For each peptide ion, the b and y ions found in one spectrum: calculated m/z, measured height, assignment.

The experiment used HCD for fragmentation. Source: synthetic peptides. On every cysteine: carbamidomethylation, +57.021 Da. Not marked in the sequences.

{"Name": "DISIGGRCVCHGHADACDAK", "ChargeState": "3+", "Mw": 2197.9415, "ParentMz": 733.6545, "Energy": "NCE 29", "masses": [147.113, 218.150, 229.118, 316.150, 333.177, 444.187, 472.698, 493.208, 541.228, 564.245, 628.287, 656.798, 679.272, 725.327, 750.309, 760.846, 818.359, 853.878, 885.865, 887.368, 933.893, 942.407, 944.389, 958.477, 985.923, 991.407, 1026.925, 1081.448, 1118.508, 1255.567], "heights": [40, 81, 17, 14, 4, 12, 7, 7, 11, 20, 8, 14, 11, 35, 20, 19, 22, 7, 37, 9, 11, 16, 19, 8, 51, 100, 15, 6, 10, 8], "assignment": ["y1", "y2", "b2", "b3", "y3", "y8^2+", "y9^2+", "y4", "y10^2+", "y5", "b11^2+", "b12^2+", "y6", "b13^2+", "y7", "b14^2+", "b15^2+", "b16^2+", "y16^2+", "y8", "b17^2+", "y17^2+", "y9", "b9", "y18^2+", "b18^2+", "b19^2+", "y10", "b10", "b11"]}

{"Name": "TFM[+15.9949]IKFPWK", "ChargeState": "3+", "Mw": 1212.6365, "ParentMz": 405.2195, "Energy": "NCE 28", "masses": [147.113, 249.123, 333.192, 396.159, 430.245, 483.267, 556.802, 577.313, 705.408, 818.492], "heights": [45, 13, 23, 14, 80, 59, 100, 58, 31, 48], "assignment": ["y1", "b2", "y2", "b3", "y3", "y7^2+", "y8^2+", "y4", "y5", "y6"]}

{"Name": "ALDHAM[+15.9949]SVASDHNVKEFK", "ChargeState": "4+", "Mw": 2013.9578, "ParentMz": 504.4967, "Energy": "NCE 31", "masses": [147.113, 185.128, 294.181, 328.147, 368.521, 371.663, 392.200, 423.224, 437.214, 451.248, 508.251, 508.762, 551.319, 552.278, 572.611, 587.796, 610.953, 637.330, 648.648, 650.387, 655.287, 680.846, 742.319, 754.364, 764.430, 789.883, 841.387, 901.489, 1016.516, 1103.548, 1174.585], "heights": [20, 13, 47, 8, 1, 8, 7, 9, 7, 35, 10, 11, 8, 28, 15, 100, 33, 9, 20, 8, 17, 14, 27, 5, 16, 9, 4, 6, 1, 3, 4], "assignment": ["y1", "b2", "y2", "b6^2+", "y9^3+", "b7^2+", "y10^3+", "y3", "b4", "y7^2+", "b5", "y8^2+", "y4", "y9^2+", "y15^3+", "y10^2+", "y16^3+", "y11^2+", "y17^3+", "y5", "b6", "y12^2+", "b7", "y13^2+", "y6", "y14^2+", "b8", "y7", "y8", "y9", "y10"]}

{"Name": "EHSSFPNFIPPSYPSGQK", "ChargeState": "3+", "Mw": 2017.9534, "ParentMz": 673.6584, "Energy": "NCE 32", "masses": [147.113, 267.109, 343.151, 400.172, 432.217, 441.173, 473.706, 480.743, 516.278, 588.241, 679.341, 685.294, 766.373, 799.337, 863.426, 946.405, 960.479, 1059.489, 1073.563], "heights": [5, 4, 4, 4, 14, 1, 7, 56, 14, 14, 2, 2, 8, 31, 24, 30, 100, 7, 1], "assignment": ["y1", "b2", "b6^2+", "b7^2+", "y8^2+", "b4", "b8^2+", "y9^2+", "y5", "b5", "y6", "b6", "y7", "b7", "y8", "b8", "y9", "b9", "y10"]}

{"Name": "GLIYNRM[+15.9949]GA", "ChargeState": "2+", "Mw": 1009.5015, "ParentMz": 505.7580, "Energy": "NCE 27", "masses": [147.076, 171.113, 284.197, 294.112, 364.163, 420.705, 447.260, 450.213, 564.256, 717.404, 727.319, 840.403], "heights": [2, 16, 18, 2, 6, 27, 1, 6, 37, 2, 100, 28], "assignment": ["y2", "b2", "b3", "y3", "y6^2+", "y7^2+", "b4", "y4", "y5", "b6", "y6", "y7"]}

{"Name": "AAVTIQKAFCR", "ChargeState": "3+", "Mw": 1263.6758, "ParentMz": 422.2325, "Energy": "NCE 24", "masses": [143.081, 175.119, 242.150, 335.150, 341.179, 343.198, 405.208, 461.750, 482.218, 512.274, 553.255, 561.808, 597.327, 681.350, 809.409, 922.493, 1023.540], "heights": [20, 2, 8, 2, 2, 4, 11, 28, 9, 90, 18, 100, 38, 19, 18, 4, 2], "assignment": ["b2", "y1", "b3", "y2", "y5^2+", "b4", "y6^2+", "y7^2+", "y3", "y8^2+", "y4", "y9^2+", "y10^2+", "y5", "y6", "y7", "y8"]}

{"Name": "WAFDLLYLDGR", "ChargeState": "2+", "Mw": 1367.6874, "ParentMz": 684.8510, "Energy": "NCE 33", "masses": [175.119, 232.140, 258.124, 312.161, 347.167, 405.192, 460.251, 520.219, 623.315, 633.303, 736.399, 746.387, 849.483, 964.510, 1111.578, 1182.615], "heights": [4, 64, 68, 5, 15, 6, 23, 8, 79, 7, 77, 3, 51, 56, 100, 50], "assignment": ["y1", "y2", "b2", "y5^2+", "y3", "b3", "y4", "b4", "y5", "b5", "y6", "b6", "y7", "y8", "y9", "y10"]}

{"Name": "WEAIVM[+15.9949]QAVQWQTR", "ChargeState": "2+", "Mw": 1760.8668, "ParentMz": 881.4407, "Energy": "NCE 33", "masses": [175.119, 276.167, 316.129, 387.166, 404.225, 500.250, 582.285, 590.305, 599.319, 631.819, 718.363, 746.354, 817.432, 888.469, 945.450, 1016.527, 1044.518, 1163.563, 1262.631, 1375.715, 1446.752], "heights": [11, 13, 68, 100, 20, 13, 4, 34, 5, 3, 42, 2, 41, 41, 2, 46, 1, 39, 34, 7, 6], "assignment": ["y1", "y2", "b2", "b3", "y3", "b4", "y9^2+", "y4", "b5", "y10^2+", "y5", "b6", "y6", "y7", "b8", "y8", "b9", "y9", "y10", "y11", "y12"]}

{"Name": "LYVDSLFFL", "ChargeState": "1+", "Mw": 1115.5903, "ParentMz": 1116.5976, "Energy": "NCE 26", "masses": [277.155, 376.223, 426.239, 491.250, 578.282, 691.366, 838.435, 985.503], "heights": [51, 18, 20, 53, 75, 91, 100, 48], "assignment": ["b2", "b3", "y3", "b4", "b5", "b6", "b7", "b8"]}

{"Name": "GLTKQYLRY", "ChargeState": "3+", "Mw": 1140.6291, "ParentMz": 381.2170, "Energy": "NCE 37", "masses": [171.113, 182.081, 338.182, 435.745, 451.266, 528.314, 614.330, 742.388, 870.483], "heights": [11, 4, 20, 4, 47, 2, 55, 100, 4], "assignment": ["b2", "y1", "y2", "y6^2+", "y3", "b5", "y4", "y5", "y6"]}

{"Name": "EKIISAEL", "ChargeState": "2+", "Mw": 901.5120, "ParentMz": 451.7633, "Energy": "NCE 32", "masses": [132.102, 258.145, 261.145, 371.229, 419.214, 484.313, 571.345, 642.382, 771.425], "heights": [100, 18, 8, 28, 2, 12, 4, 12, 9], "assignment": ["y1", "b2", "y2", "b3", "y4", "b4", "b5", "b6", "b7"]}

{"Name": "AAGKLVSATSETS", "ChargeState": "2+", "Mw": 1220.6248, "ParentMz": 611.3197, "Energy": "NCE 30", "masses": [106.050, 143.081, 200.103, 207.098, 328.198, 336.140, 349.713, 400.237, 423.172, 441.282, 443.753, 508.275, 524.220, 540.350, 558.798, 627.382, 682.289, 698.420, 799.467, 886.499, 1015.542, 1079.558], "heights": [19, 20, 3, 100, 14, 7, 5, 13, 5, 28, 2, 5, 7, 76, 25, 19, 11, 34, 35, 18, 35, 5], "assignment": ["y1", "b2", "b3", "y2", "b4", "y3", "b8^2+", "b9^2+", "y4", "b5", "b10^2+", "b11^2+", "y5", "b6", "b12^2+", "b7", "y7", "b8", "b9", "b10", "b11", "y11"]}

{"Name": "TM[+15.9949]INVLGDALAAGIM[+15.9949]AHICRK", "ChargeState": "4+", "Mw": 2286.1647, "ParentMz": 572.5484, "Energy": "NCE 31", "masses": [147.113, 249.090, 303.214, 362.174, 463.245, 466.234, 476.217, 551.286, 575.286, 586.805, 622.324, 678.866, 680.368, 688.370, 713.388, 714.384, 745.391, 771.898, 784.425, 800.408, 860.418, 931.460, 1101.566, 1172.603], "heights": [10, 8, 4, 4, 8, 17, 8, 42, 47, 64, 100, 28, 3, 9, 11, 24, 3, 3, 7, 19, 17, 27, 2, 2], "assignment": ["y1", "b2", "y2", "b3", "y3", "y7^2+", "b4", "y9^2+", "b5", "y10^2+", "y11^2+", "y12^2+", "y19^3+", "b6", "y5", "y13^2+", "b7", "y14^2+", "y6", "y15^2+", "b8", "y7", "y9", "y10"]}

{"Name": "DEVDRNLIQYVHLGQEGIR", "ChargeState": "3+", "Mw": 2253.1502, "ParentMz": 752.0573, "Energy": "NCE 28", "masses": [175.119, 245.077, 345.224, 421.704, 455.249, 474.267, 478.246, 504.783, 542.275, 586.315, 602.326, 615.273, 623.807, 650.344, 659.347, 673.341, 706.886, 729.316, 741.870, 772.431, 798.412, 826.923, 842.400, 890.952, 909.490, 955.484, 1005.548, 1008.559, 1040.526, 1083.543, 1171.622, 1246.606, 1299.680, 1345.675], "heights": [17, 10, 15, 11, 80, 6, 6, 16, 33, 12, 8, 5, 23, 10, 100, 7, 5, 6, 83, 77, 38, 9, 24, 5, 91, 34, 5, 14, 6, 28, 11, 16, 4, 23], "assignment": ["y1", "b2", "y3", "b7^2+", "y8^2+", "y4", "b8^2+", "y9^2+", "b9^2+", "y10^2+", "y5", "b5", "b10^2+", "y11^2+", "y6", "b11^2+", "y12^2+", "b6", "b12^2+", "y7", "b13^2+", "b14^2+", "b7", "b15^2+", "y8", "b8", "y17^2+", "y9", "b18^2+", "b9", "y10", "b10", "y11", "b11"]}